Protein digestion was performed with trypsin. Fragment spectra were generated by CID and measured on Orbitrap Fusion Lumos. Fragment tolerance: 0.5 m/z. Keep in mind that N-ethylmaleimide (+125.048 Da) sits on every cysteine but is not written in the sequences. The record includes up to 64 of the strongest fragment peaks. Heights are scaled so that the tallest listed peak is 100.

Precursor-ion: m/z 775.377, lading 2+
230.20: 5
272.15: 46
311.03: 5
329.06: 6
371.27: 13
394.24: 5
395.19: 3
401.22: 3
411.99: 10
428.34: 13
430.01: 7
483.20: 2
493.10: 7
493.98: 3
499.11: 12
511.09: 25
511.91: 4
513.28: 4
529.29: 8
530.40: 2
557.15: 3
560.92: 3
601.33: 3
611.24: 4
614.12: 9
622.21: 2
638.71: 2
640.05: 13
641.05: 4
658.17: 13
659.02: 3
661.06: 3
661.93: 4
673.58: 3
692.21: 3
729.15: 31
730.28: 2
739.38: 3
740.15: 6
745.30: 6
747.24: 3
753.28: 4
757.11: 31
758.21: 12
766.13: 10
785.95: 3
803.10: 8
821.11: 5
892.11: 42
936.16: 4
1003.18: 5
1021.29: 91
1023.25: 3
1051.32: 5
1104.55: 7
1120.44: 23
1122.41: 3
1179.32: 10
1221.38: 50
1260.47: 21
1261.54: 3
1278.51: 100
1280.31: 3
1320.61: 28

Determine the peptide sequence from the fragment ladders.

Since the precursor at m/z 775.377 has charge 2+, its neutral mass is 1548.739 Da.

y series read C-terminus first; origin at water plus a proton (19.018):
y2 272.15: +253.13 = possibly P + R
y3 371.27: +99.12 = V
y4 428.34: +57.07 = G
y5 499.11: +70.77 = A
y6 614.12: +115.01 = D
y7 729.15: +115.03 = D
y8 892.11: +162.96 = Y
y9 1021.29: +129.18 = E
y10 1120.44: +99.15 = V
y11 1221.38: +100.94 = T
y12 1320.61: +99.23 = V
Delta (MH+ - last y): 229.14 = possibly D + N, or K/Q + T

b ladder, read from the N-terminal end, beginning with a proton (1.007):
b ion 329.06: +328.05 = a gap, not read here
b ion 430.01: +100.95 = T
b ion 529.29: +99.28 = V
b ion 658.17: +128.88 = E
b ion 821.11: +162.94 = Y
b ion 936.16: +115.05 = D
b ion 1051.32: +115.16 = D
b ion 1122.41: +71.09 = A
b ion 1179.32: +56.91 = G
b ion 1278.51: +99.19 = V
Step from the last b ion to MH+ less water: 253.23 = possibly P + R

These singly charged ions give only part of the sequence: [229.14 Da]VTVEYDDAGV[253.13 Da].

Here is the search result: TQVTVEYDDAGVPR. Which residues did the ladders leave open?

229.14 = TQ (calculated 229.106)
253.13 = PR (calculated 253.154)
The whole peptide comes to 1548.742 Da, against 1548.739 measured.

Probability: 99%
What each peak is: {"y_2": 272.15, "b_3-18": 311.03, "b_3": 329.06, "y_3": 371.27, "b_4-18": 411.99, "y_4": 428.34, "b_4": 430.01, "y_5": 499.11, "b_5-18 or y_9^2": 511.09, "b_5": 529.29, "b_5 iso1": 530.40, "y_11^2": 611.24, "y_6": 614.12, "b_6-18": 640.05, "b_6": 658.17, "b_6 iso1": 659.02, "y_7": 729.15, "y_7 iso1": 730.28, "p-18^2": 766.13, "b_7-18": 803.10, "b_7": 821.11, "y_8": 892.11, "b_8": 936.16, "y_9-18": 1003.18, "y_9": 1021.29, "b_9": 1051.32, "y_10": 1120.44, "b_10": 1122.41, "b_11": 1179.32, "y_11": 1221.38, "b_12-18": 1260.47, "b_12": 1278.51, "y_12": 1320.61}